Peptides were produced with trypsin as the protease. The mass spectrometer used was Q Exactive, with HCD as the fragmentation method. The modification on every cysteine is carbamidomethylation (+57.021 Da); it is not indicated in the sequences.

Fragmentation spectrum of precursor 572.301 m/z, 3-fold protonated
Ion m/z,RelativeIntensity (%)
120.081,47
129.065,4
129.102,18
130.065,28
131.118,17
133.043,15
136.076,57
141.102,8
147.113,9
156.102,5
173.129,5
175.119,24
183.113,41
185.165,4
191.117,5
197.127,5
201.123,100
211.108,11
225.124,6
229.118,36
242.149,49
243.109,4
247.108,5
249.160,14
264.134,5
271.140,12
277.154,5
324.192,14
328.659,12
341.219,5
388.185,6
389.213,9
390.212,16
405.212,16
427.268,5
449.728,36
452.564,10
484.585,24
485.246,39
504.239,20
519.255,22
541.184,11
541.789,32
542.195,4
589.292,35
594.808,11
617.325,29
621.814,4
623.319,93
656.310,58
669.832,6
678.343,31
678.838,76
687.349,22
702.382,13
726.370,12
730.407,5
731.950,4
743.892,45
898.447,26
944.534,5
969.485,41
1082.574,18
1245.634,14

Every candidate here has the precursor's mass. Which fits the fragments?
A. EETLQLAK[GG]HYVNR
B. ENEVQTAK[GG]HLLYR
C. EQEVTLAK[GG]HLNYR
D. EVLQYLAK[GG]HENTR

Answer D: EVLQYLAK[GG]HENTR. Matching b and y ions: 1 for A, 1 for B, 2 for C and 16 for D.

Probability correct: 0.99
Explained peaks: imm Y (136.08), y1 (175.12), a2 (201.12), b2-H2O (211.11), b2 (229.12), internal-LQ (242.15), internal-YL-CO (249.16), internal-YL (277.15), b3-H2O (324.19), y5++ (328.66), internal-VLQ (341.22), y3 (390.21), internal-LQY (405.21), internal-LAK[GG] (427.27), y6++ (449.73), y7++ (485.25), y4 (519.26), y8++ (541.79), y9++ (623.32), y5 (656.31), y10-H2O++ (678.34), y10-NH3++ (678.84), y10++ (687.35), y11++ (743.89), y6 (898.45), y7 (969.49), y8 (1082.57), y9 (1245.63)